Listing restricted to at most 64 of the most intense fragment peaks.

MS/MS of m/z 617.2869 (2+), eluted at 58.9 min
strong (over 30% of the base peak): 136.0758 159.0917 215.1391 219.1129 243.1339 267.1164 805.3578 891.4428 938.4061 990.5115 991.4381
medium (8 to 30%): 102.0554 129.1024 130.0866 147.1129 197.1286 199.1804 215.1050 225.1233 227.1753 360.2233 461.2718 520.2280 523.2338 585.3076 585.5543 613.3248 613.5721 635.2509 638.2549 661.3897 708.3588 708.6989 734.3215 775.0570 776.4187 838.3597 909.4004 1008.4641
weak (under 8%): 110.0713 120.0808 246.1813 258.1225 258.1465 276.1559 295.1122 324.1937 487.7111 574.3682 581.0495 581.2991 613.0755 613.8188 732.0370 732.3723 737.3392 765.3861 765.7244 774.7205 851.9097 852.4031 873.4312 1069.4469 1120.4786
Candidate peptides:
1. LEWAVDDEEK (0.99)
Calculated monoisotopic mass: 1232.5561 Da
Precursor mass error: +2.6 ppm
Intensity explained: 42%
Backbone bonds with an ion: 8 of 9
Protein match: PH and SEC7 domain-containing protein 3 (Psd3, Q2PFD7)
Residues: 725-734
Organism: Mus musculus
Order taken from the database: D7-E8
Peak assignments: immonium E (102.0554) | y1-H2O (129.1024) | y1-NH3 (130.0866) | y1 (147.1129) | immonium W (159.0917) | a2 (215.1391) | b2-H2O (225.1233) | b2 (243.1339) | y2-H2O (258.1465) | y2 (276.1559) | y8-NH3 2+ (487.7111) | y4 (520.2280) | y5 (635.2509) | y6 (734.3215) | y7 (805.3578) | y8 (991.4381) | b9-H2O (1069.4469) | y9 (1120.4786)
Probably co-isolated: ELVDDSITNVK [z=2] - y2 (246.1813) | y3 (360.2233) | y4 (461.2718) | y6 (661.3897) | y7 (776.4187) | y8 (891.4428) | y9 (990.5115)

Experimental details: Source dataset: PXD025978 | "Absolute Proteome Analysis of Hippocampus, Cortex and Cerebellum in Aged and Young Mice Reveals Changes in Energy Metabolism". The sample was taken from Mus musculus. The sample: strain: C57BL/10J; extract: SDS lysate, MED FASP LysC and trypsin digest. The digesting enzyme was trypsin. Instrument: Q Exactive HF (fragmentation by HCD).